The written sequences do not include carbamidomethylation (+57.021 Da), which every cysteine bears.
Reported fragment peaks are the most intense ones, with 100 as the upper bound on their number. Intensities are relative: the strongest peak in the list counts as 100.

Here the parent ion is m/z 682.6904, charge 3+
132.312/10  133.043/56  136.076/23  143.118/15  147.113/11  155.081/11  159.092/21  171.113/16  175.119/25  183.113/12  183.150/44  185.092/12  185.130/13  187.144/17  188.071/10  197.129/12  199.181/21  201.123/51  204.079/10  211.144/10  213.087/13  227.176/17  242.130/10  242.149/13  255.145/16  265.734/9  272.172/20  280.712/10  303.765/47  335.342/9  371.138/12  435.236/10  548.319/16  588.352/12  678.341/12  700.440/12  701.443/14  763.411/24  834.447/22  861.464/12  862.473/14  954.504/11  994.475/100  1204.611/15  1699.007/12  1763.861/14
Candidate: LLQPDFQPICASQLYPR (confident, 99%)
Mass error: +4.4 ppm
Bond coverage: 9 of 16
Stretches of unproven order: Q3-Q7, P8-I9, S12-Q13
Ions assigned: Imm-C(cam) at 133.043; Imm-Y at 136.076; y1 at 175.119; a2 at 199.181; b2 at 227.176; y2-NH3 at 255.145; y2 at 272.172; y3 at 435.236; y4 at 548.319; y6 at 763.411; y7 at 834.447; y8 at 994.475; y10 at 1204.611

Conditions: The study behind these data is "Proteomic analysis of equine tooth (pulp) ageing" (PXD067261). Biological source: Equus caballus. Recorded for this sample: material: dental pulp of cheek tooth; extract: guanidine hydrochloride extract. Proteins were subjected to digestion with trypsin. Mass spectrometer: Q Exactive HF.